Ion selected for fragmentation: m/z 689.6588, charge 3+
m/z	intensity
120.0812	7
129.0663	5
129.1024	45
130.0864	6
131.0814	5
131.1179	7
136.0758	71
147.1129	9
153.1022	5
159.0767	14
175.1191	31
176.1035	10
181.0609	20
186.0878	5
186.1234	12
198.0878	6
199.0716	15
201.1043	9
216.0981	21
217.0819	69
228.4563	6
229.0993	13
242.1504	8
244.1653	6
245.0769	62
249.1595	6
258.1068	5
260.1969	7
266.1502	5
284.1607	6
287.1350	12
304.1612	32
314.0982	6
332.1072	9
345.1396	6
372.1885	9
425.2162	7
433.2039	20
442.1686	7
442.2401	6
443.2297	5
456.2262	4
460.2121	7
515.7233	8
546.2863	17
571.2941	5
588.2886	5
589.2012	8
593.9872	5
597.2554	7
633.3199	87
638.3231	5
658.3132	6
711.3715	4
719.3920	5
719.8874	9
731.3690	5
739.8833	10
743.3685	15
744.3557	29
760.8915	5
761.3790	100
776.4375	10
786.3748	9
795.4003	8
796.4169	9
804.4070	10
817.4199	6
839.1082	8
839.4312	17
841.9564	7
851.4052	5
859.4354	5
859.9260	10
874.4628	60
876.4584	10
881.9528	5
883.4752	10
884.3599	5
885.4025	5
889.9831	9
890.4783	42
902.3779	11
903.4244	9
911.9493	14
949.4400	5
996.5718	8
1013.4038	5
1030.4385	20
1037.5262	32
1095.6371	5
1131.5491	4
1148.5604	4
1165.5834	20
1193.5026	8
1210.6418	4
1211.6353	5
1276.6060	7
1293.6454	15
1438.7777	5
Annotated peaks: 761.3790 is y6 | 633.3199 is y5 | 136.0758 is Y immonium | 217.0819 is a2 | 245.0769 is b2 | 874.4628 is y7 | 304.1612 is y2 | 1037.5262 is y8 | 175.1191 is y1 | 744.3557 is y6-NH3 | 216.0981 is internal SQ | 433.2039 is y3 | 1030.4385 is b9 | 1165.5834 is y9 | 546.2863 is y4 | 743.3685 is y6-H2O | 1293.6454 is y10 | 911.9493 is y15++ | 186.1234 is internal GK | 287.1350 is y2-NH3 | 902.3779 is b8 | 859.9260 is y14-NH3++ | 739.8833 is y12++ | 804.4070 is y13++ | 332.1072 is b3 | 372.1885 is y6-H2O++ | 515.7233 is b9++ | 795.4003 is y13-H2O++ | 1193.5026 is b10 | 242.1504 is internal LQ | 597.2554 is b10++ | 1276.6060 is y10-NH3 | 442.2401 is internal GKQQ | 314.0982 is b3-H2O | 198.0878 is internal SQ-H2O | 345.1396 is internal ESQ | 731.3690 is y12-NH3++ | 638.3231 is y10-H2O++ | 859.4354 is y14-H2O++ | 258.1068 is internal QE | 711.3715 is y11++ | 1148.5604 is y9-NH3
Sequences that fit:
* DESQEGKQQYLQSIEER	0.99
Calculated monoisotopic mass: 2065.9552 Da
Intensity explained: 65%
Bond coverage: 15 of 16
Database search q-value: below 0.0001
Protein match: Succinate dehydrogenase [ubiquinone] iron-sulfur subunit, mitochondrial (SDHB, P21912)
Neutral mass: 2065.955 Da
Residues whose order the peaks leave open: D1-E2

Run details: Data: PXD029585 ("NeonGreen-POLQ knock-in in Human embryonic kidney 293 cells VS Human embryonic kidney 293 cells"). The sample was taken from Homo sapiens. Sample conditions: strain: HEK-293T; material: nuclear extract; extract: mNeonGreen-Trap immunoprecipitation. Proteins were cut into peptides with trypsin. Data were collected with HCD fragmentation on Orbitrap Exploris 480.